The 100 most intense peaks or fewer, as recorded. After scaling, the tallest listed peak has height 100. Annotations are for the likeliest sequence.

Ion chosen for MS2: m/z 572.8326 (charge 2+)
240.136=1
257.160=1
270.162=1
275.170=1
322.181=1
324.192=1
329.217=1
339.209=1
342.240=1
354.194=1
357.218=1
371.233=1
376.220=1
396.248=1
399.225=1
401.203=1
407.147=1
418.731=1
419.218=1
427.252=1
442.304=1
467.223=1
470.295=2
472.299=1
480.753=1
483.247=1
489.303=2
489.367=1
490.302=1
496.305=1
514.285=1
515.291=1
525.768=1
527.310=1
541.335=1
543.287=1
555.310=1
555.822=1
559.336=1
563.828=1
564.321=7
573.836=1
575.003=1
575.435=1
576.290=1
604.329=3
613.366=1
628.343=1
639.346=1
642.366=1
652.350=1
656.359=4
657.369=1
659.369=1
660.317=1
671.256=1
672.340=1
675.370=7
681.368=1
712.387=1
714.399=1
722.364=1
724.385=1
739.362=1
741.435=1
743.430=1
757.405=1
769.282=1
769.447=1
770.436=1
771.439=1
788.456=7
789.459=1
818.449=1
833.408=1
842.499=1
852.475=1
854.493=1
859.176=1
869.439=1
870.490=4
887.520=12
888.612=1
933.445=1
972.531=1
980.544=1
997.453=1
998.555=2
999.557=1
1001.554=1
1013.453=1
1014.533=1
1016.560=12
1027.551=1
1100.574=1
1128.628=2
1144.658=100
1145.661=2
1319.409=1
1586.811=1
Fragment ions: 275.170: y2, 376.220: y3, 489.303: y4, 604.329: y5, 675.370: y6, 788.456: y7, 887.520: y8, 1016.560: y9, 357.218: b3, 470.295: b4, 541.335: b5, 656.359: b6, 769.447: b7, 870.490: b8, 998.555: b9, 257.160: y2-H2O, 770.436: y7-H2O, 240.136: b2-H2O, 339.209: b3-H2O, 639.346: b6-NH3, 852.475: b8-H2O, 980.544: b9-H2O, 329.217: a3, 442.304: a4, 842.499: a8, 563.828: p-H2O²⁺, 564.321: p-NH3²⁺, 1144.658: p, 399.225: VIAD internal, 401.203: ADLT internal, 490.302: y4 M+1, 771.439: y7-H2O M+1, 789.459: y7 M+1, 999.557: b9 M+1, 1145.661: p M+1
Hits:
* KEVIADLTQK (99%)
Molecular formula: C50H89N13O17
Monoisotopic mass: 1143.6499 Da
Matched intensity: 90%
Cleavages seen: 9 of 9
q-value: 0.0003
Order taken from the database: none

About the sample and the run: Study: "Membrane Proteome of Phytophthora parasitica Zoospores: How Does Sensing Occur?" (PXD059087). The material is from Phytophthora nicotianae. The sample: material: zoospore cell body membrane fraction; time: zoospore stage; medium: V8 liquid medium, then 2% water agar for 7 days, zoospores released in water; extract: membrane-enriched (Mem-PER), SDS-PAGE gel band in-gel tryptic digest. Protease for the digest: trypsin. These spectra were measured on timsTOF Pro.